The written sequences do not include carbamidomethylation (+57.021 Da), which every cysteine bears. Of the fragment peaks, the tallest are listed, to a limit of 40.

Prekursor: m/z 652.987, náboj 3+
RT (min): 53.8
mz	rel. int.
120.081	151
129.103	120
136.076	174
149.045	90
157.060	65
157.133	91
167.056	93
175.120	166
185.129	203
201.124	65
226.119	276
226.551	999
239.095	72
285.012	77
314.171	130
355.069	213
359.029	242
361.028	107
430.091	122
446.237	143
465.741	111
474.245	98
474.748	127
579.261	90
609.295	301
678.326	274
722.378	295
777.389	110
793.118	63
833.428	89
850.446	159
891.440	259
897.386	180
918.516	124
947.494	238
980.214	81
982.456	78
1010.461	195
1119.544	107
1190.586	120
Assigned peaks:
136.076 → Y immonium
175.120 → y1
446.237 → y4
465.741 → y8-NH3++
474.245 → y8++
609.295 → y5
722.378 → y6
833.428 → y7-NH3
850.446 → y7
897.386 → b8
947.494 → y8
1010.461 → b9
Hits:
#1 YGHPTPDELPQLYSPSR (good)
Modified residues: none | Monoisotopic mass: 1955.9377 Da | Share of listed intensity explained: 32% | Cleavages seen: 7 of 16 | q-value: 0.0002 | Order not fixed by the main ion series: Y1-E8, S14-S16
Apparently also in the isolation window: IAEVNVVSAMDR (2+), giving b2 185.129, b3 314.171, y5 579.261, y6 678.326, y8 891.440, y10 1119.544, y11 1190.586

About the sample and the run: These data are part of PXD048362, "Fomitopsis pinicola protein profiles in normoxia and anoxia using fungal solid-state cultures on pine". The sample was prepared from Fomitopsis pinicola. Digested with trypsin. Measurements were performed with Orbitrap Exploris 480 as the instrument.